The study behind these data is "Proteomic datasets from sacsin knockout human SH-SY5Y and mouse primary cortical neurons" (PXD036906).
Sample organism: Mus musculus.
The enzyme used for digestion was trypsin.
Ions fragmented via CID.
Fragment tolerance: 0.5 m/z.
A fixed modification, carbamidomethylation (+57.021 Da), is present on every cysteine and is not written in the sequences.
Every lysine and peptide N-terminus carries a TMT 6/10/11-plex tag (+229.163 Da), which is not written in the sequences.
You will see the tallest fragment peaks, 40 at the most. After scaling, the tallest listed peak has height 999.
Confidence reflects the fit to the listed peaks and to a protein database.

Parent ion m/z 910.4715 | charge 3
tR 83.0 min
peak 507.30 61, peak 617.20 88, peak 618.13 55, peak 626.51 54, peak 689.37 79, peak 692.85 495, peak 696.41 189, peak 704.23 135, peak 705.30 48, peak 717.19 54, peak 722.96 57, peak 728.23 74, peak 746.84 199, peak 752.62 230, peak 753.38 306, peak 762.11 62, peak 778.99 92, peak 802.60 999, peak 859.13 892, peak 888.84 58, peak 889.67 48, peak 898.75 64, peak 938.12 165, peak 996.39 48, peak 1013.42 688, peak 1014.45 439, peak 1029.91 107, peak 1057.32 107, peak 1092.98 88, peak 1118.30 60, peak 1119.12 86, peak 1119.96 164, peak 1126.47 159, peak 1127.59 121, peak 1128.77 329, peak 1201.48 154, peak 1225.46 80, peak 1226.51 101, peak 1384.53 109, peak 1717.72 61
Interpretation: VECVGSEGASEGIVLPLVSSNSGPR (90%)
Mods: only the fixed ones | Share of listed intensity explained: 61% | Bond coverage: 8 of 24 | Species: Mus musculus | Order taken from the database: V1-V4, G5-A9, S10-G12, P16-V18, S20-R25
Identified fragments:
peak 507.30 61 (y10++), peak 617.20 88 (y6+), peak 618.13 55 (unassigned), peak 626.51 54 (unassigned), peak 689.37 79 (unassigned), peak 692.85 495 (unassigned), peak 696.41 189 (b12++), peak 704.23 135 (y7+), peak 705.30 48 (y7+ isotope), peak 717.19 54 (b4+), peak 722.96 57 (unassigned), peak 728.23 74 (unassigned), peak 746.84 199 (unassigned), peak 752.62 230 (b13++), peak 753.38 306 (unassigned), peak 762.11 62 (unassigned), peak 778.99 92 (unassigned), peak 802.60 999 (b14++), peak 859.13 892 (b15++), peak 888.84 58 (unassigned), peak 889.67 48 (unassigned), peak 898.75 64 (unassigned), peak 938.12 165 (unassigned), peak 996.39 48 (y10-NH3+), peak 1013.42 688 (y10+), peak 1014.45 439 (y10+ isotope), peak 1029.91 107 (unassigned), peak 1057.32 107 (b19++), peak 1092.98 88 (unassigned), peak 1118.30 60 (b9+), peak 1119.12 86 (unassigned), peak 1119.96 164 (unassigned), peak 1126.47 159 (y11+), peak 1127.59 121 (y11+ isotope), peak 1128.77 329 (unassigned), peak 1201.48 154 (y24++ or b22++), peak 1225.46 80 (y12+), peak 1226.51 101 (unassigned), peak 1384.53 109 (unassigned), peak 1717.72 61 (unassigned)